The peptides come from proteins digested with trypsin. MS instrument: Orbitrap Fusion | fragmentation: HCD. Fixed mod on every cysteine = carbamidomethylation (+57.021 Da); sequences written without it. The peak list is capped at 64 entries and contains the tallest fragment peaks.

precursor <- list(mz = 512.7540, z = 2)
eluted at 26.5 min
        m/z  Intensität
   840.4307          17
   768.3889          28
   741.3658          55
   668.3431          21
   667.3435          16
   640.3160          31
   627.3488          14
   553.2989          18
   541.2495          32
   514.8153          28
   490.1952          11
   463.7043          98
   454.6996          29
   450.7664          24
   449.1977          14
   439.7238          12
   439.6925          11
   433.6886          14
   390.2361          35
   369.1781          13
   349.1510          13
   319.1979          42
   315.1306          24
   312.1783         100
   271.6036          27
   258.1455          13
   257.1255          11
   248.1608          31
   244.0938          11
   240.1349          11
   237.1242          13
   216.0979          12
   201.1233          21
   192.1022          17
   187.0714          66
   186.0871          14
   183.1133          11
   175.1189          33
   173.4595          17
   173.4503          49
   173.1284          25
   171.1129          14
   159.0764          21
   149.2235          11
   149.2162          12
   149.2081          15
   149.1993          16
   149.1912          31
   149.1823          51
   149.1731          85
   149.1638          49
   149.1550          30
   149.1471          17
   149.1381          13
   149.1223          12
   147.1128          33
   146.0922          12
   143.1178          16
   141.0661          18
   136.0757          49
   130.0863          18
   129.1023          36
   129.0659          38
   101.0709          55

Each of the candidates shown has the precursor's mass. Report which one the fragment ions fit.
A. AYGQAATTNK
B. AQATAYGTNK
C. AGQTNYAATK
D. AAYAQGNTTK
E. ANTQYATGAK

Choose C, AGQTNYAATK.

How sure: almost certain
Peak assignments: 101.0709: a2 | 129.0659: b2 | 129.1023: y1-H2O | 130.0863: y1-NH3 | 136.0757: immonium Y | 147.1128: y1 | 248.1608: y2 | 257.1255: b3 | 319.1979: y3 | 349.1510: internal NYA | 390.2361: y4 | 439.7238: y8-H2O 2+ | 553.2989: y5 | 667.3435: y6 | 768.3889: y7